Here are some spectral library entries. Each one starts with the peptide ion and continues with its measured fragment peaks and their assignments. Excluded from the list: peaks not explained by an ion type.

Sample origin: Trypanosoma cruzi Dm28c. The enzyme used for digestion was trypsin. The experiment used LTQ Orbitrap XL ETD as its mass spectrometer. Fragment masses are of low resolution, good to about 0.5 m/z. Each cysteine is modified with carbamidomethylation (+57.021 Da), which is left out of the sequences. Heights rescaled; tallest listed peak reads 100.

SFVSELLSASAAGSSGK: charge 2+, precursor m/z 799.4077
378.34;7 y4
435.21;20 y5
506.30;25 y6
532.33;9 b5-18
577.35;30 y7
645.35;25 b6-18
646.40;11 b6-18 13C
663.36;15 b6
664.42;77 y8
735.37;63 y9
758.40;33 b7-18
759.46;8 b7-18 13C
822.41;100 y10
823.46;17 y10 13C
845.46;16 b8-18
863.42;15 b8
916.58;30 b9-18
934.52;14 b9
935.52;57 y11
936.44;13 y11 13C
1003.49;7 b10-18
1021.46;12 b10
1022.56;9 b10 13C
1048.47;17 y12
1049.46;10 y12 13C
1074.55;10 b11-18
1145.56;12 b12-18
1163.62;14 b12
1220.51;8 b13
1264.64;10 y14
Conf.: 99%

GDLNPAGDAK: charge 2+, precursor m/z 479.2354
218.21;5 y2
286.10;11 b3
382.24;15 b4-18
390.23;8 y4
393.36;16 y8^2
400.20;24 b4
401.24;5 b4 13C
558.31;100 y6
559.31;25 y6 13C
672.35;24 y7
673.44;8 y7 13C
785.43;4 y8
Conf.: 99%

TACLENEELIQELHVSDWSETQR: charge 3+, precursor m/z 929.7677
743.84;8 y12^2
798.99;20 y13-18^2
806.33;24 y6
807.72;25 y13^2
864.60;33 y14^2
872.66;98 y21^3
976.67;10 y16-18^2
985.59;28 y16^2
1008.41;21 y8
1009.32;14 y8 13C
1040.87;7 y17-18^2
1050.12;27 y17^2
1107.23;100 y18^2 or y9
1171.66;100 y19^2
1228.27;54 y20^2
1244.57;10 y10
1308.19;38 y21^2
Conf.: 99%

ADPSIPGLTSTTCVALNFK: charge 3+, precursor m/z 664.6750
408.26;3 y3
466.23;10 b5-18
467.22;2 b5-18 13C
484.24;10 b5
521.27;5 y4
570.71;2 y10^2
592.21;5 y5
621.47;8 y11^2
691.42;3 y6
755.09;100 y14^2
851.32;2 y7
903.66;12 y17^2
Conf.: 99%